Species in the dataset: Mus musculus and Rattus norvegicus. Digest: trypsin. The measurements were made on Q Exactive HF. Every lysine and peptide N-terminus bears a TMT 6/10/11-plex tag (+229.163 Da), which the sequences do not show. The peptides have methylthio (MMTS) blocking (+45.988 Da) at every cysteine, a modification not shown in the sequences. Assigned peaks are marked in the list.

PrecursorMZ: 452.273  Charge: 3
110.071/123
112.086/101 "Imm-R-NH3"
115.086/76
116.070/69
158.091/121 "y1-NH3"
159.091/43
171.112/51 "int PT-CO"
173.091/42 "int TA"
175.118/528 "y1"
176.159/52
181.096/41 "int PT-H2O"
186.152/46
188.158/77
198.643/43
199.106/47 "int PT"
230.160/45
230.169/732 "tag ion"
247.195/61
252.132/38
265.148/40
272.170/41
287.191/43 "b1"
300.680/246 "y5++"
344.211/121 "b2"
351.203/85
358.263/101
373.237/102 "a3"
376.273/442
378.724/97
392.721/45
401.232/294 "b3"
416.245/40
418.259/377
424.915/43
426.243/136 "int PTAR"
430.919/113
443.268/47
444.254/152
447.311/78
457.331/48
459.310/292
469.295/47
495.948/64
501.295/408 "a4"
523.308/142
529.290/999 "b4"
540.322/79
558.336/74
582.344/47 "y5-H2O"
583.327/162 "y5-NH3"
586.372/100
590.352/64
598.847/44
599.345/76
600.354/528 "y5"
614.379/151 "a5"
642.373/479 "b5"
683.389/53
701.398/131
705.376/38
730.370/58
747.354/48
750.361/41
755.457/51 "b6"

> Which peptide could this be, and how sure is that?
1. GGGQIIPTARR (near certain, 99%)

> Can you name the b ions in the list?
b1, b2, b3, b4, b5 and b6.